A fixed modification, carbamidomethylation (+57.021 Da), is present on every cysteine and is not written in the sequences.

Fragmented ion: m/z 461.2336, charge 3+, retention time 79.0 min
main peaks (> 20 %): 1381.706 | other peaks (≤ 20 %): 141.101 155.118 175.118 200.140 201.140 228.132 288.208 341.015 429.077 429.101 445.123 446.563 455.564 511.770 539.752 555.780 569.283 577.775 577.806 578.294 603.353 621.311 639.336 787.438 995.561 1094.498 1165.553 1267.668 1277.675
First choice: unassigned
Measured neutral mass: 1380.679 Da

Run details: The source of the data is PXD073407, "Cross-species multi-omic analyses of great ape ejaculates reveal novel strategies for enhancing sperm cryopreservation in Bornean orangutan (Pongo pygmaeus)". The study covers Pan troglodytes and Pongo pygmaeus. The sample: material: sperm cells. Enzyme used for proteolysis: trypsin. Acquisition was done on Orbitrap Fusion.